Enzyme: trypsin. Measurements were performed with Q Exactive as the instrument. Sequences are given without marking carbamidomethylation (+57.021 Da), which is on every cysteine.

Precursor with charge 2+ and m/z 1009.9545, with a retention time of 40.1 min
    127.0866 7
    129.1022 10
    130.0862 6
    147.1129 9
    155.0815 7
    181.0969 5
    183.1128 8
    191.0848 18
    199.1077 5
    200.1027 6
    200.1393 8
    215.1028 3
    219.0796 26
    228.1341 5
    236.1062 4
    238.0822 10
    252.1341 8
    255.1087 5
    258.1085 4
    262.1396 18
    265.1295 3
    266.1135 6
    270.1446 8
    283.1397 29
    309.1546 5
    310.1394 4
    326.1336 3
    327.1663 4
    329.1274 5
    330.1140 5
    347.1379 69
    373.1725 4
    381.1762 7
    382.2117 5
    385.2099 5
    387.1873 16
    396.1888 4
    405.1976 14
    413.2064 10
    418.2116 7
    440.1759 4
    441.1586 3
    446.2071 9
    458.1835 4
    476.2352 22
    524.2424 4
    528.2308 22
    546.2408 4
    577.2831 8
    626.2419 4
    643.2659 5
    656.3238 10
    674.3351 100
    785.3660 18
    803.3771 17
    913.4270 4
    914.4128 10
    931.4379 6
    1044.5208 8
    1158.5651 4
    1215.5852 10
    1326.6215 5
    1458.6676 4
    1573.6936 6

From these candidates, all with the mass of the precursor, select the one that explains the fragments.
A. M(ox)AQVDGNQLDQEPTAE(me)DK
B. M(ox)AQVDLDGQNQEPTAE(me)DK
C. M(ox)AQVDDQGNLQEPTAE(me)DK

Option C: M(ox)AQVDDQGNLQEPTAE(me)DK. Matched b and y ions: 13 for A, 13 for B and 16 for C.

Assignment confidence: probable, 90%
Marked peaks: y6 at 674.34, b3 at 347.14, b3-CH4SO at 283.14, b2 at 219.08, y4 at 476.24, internal-PTAE(me)D at 528.23, y2 at 262.14, a2 at 191.08, y7-H2O at 785.37, y7 at 803.38, y3-H2O at 387.19, y3 at 405.20, y8-NH3 at 914.41, y6-H2O at 656.32, y1-H2O at 129.10, y11 at 1215.59, internal-PTAE(me) at 413.21, b4 at 446.21, y1 at 147.11, y5 at 577.28, internal-QV-CO at 200.14, internal-PTA-H2O at 252.13, internal-PTA at 270.14, y9 at 1044.52, b2-CH4SO at 155.08, a4 at 418.21, y14 at 1573.69, y8 at 931.44, internal-AQ at 200.10, y1-NH3 at 130.09, b3-NH3 at 330.11, internal-QV at 228.13, y12-NH3 at 1326.62, b3-H2O at 329.13, internal-PT at 199.11, internal-PT-H2O at 181.10, internal-QE at 258.11, y13 at 1458.67, y8-H2O at 913.43, y10 at 1158.57, internal-VD at 215.10